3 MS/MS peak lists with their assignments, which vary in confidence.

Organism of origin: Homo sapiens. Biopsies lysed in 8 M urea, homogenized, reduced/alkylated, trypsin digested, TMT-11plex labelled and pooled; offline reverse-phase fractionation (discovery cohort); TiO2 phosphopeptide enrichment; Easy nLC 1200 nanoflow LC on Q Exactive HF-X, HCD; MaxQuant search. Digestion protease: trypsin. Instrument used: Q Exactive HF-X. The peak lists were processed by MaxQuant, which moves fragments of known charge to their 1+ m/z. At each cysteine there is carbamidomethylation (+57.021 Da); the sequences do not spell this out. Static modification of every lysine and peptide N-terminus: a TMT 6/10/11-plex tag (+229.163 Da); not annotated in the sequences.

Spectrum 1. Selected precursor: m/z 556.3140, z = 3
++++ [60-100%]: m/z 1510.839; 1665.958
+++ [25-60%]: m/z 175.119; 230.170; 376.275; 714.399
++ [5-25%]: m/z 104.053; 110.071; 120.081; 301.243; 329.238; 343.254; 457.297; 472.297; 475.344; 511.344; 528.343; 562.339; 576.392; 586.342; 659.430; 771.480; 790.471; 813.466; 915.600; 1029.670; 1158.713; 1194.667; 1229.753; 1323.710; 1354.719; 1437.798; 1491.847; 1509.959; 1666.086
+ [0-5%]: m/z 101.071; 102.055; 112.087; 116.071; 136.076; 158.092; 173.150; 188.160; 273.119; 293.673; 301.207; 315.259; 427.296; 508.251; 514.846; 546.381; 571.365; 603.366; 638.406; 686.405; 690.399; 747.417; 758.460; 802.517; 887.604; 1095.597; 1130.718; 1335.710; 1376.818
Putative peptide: VQEQVM[+15.9949]MTVK, probability 0.65; else VQEQVMM[+15.9949]TVK, probability 0.35
Matched peaks, assuming the first: imm(Q) (101.071) | imm(E) (102.055) | imm(M) (104.053) | cleaved tag (230.170) | a1 (301.243) | b1 (329.238) | y1 (376.275) | b2 (457.297) | y2 (475.344) | y3 (576.392) | b3 (586.342) | a4 (686.405) | y4-NH3 (690.399) | b4 (714.399) | y5-CH4SO (790.471) | b5 (813.466)

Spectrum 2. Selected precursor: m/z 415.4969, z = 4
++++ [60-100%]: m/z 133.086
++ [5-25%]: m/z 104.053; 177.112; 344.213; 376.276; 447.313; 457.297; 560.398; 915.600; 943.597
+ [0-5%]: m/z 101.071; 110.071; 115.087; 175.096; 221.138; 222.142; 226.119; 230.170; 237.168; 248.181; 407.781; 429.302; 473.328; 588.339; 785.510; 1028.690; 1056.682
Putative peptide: NLMASQPQLAK, probability 0.99
Matched peaks: imm(Q) (101.071) | imm(M) (104.053) | cleaved tag (230.170) | b1 (344.213) | y1 (376.276) | a2 (429.302) | y2 (447.313) | b2 (457.297) | y3 (560.398) | b3 (588.339) | y5 (785.510)

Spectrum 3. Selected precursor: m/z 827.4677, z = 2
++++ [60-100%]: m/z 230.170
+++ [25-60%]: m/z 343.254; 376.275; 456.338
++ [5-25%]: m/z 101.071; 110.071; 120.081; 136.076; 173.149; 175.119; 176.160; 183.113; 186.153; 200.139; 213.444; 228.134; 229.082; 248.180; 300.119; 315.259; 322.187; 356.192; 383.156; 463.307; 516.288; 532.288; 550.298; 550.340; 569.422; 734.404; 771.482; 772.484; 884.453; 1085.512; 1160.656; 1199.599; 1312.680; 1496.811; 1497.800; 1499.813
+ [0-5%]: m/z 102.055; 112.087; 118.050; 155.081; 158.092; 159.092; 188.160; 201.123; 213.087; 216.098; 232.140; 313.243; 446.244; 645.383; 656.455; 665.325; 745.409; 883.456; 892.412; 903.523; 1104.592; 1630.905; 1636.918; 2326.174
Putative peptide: LLLSDM[+15.9949]WSSK, probability 0.98
Matched peaks: imm(W) (159.092) | cleaved tag (230.170) | a1 (315.259) | b1 (343.254) | y1 (376.275) | b2 (456.338) | y2 (463.307) | y3 (550.340) | b3 (569.422) | b4 (656.455) | b5 (771.482) | y5 (883.456) | y7 (1085.512) | b7 (1104.592)